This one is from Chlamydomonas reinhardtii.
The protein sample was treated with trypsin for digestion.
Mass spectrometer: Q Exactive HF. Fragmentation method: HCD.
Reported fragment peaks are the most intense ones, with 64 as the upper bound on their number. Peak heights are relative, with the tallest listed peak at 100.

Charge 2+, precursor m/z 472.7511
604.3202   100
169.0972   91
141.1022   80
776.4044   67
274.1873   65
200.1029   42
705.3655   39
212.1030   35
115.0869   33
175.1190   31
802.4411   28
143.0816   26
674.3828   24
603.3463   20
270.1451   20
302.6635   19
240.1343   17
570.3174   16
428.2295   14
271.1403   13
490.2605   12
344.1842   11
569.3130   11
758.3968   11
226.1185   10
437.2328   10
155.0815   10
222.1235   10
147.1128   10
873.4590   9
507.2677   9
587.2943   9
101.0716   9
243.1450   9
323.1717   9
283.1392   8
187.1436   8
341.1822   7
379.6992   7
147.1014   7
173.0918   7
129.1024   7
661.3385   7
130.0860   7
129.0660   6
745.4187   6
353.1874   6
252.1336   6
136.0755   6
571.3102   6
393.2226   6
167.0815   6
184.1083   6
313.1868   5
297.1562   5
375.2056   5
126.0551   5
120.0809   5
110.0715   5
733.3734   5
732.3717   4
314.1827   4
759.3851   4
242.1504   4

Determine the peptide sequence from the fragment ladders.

Precursor record: m/z 472.7511 | charge 2+ | neutral mass 943.488 Da.

y series from the C-terminal end, starting value H2O + H+ (19.018):
y1 175.1190: +156.1012 = R
y3 393.2226: +218.1036 = tentatively A + F, order unknown
y4 507.2677: +114.0451 = N
y5 604.3202: +97.0525 = P
y6 705.3655: +101.0453 = T
y7 776.4044: +71.0389 = A
y8 873.4590: +97.0546 = P
Last y ion to MH+: 71.04 = A

b series read N-terminus first; origin at a proton (1.007):
b2 169.0972: +168.0899 = tentatively A + P, order unknown
b3 240.1343: +71.0371 = A
b4 341.1822: +101.0479 = T

Reading, N- to C-terminus: APATPN{218.1036}R (unresolved stretches are given as masses).

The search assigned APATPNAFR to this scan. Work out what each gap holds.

218.1036 = AF (calculated 218.106)
The whole peptide comes to 943.488 Da, against 943.488 measured.

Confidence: high, 99%
Labelled peaks: y1 = 175.12; y3 = 393.22; y4 = 507.27; y5 = 604.32; y5 2+ = 302.66; y6 = 705.37; y6 2+ = 353.19; y7 = 776.40; y8 = 873.46; y8 2+ = 437.23; b2 = 169.10; b3 = 240.13; b4 = 341.18; y5-NH3 = 587.29; y6-H2O 2+ = 344.18; y7-H2O = 758.40; y7-NH3 = 759.39; y7-H2O 2+ = 379.70; y8-H2O 2+ = 428.23; b3-H2O = 222.12; b4-H2O = 323.17; a2 = 141.10; a4 = 313.19; internal AT-H2O = 155.08; internal AT = 173.09; internal PN-CO = 184.11; internal PN = 212.10; internal PAT-H2O = 252.13; internal PAT = 270.15; internal PNA = 283.14; F immonium = 120.08
Probably mixed in: AAGAALTDVR, 2+, precursor 472.76. Ions: b2 = 143.08; b3 = 200.10; b4 = 271.14; y2 = 274.19; y4 = 490.26; y5 = 603.35; y6 = 674.38; y7 = 745.42; y8 = 802.44